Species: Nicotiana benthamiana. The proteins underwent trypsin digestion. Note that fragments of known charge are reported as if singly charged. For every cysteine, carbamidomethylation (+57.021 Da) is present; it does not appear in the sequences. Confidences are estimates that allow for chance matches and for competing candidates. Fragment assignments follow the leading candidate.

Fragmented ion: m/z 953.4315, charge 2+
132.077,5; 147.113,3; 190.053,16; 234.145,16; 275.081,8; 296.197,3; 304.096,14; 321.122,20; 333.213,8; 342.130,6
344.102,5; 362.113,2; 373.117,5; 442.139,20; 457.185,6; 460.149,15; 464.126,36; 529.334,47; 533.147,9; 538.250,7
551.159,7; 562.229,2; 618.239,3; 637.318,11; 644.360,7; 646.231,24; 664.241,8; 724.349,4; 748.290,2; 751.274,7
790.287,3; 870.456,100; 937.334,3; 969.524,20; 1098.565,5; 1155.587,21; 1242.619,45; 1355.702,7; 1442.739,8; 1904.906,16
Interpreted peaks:
147.11	y1
234.15	y2
333.21	y3
529.33	y5
644.36	y6
870.46	y8
969.52	y9
1098.57	y10
1155.59	y11
1242.62	y12
1355.70	y13
1442.74	y14
190.05	b1
304.10	b2
464.13	b3
551.16	b4
664.24	b5
751.27	b6
937.33	b8
533.15	b4-18
646.23	b5-18
790.29	b7-18
275.08	int. NC
296.20	int. PVV
342.13	int. PED
344.10	int. NCS-18
362.11	int. NCS
538.25	int. PEDPV
637.32	int. PEDPVV
Top candidate: [+42.0106]-M[+15.9949]NCSISGEVPEDPVVSK
Assignment confidence: very strong
PTMs: acetylation on the N-terminus and oxidation on M1; Elemental formula: C78H128N20O31S2; Precursor mass error: -0.6 ppm; Matched intensity: 82%; Bonds covered: 14 of 16; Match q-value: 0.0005; Neutral mass: 1904.848 Da; Order taken from the database: P10-E11, P13-V14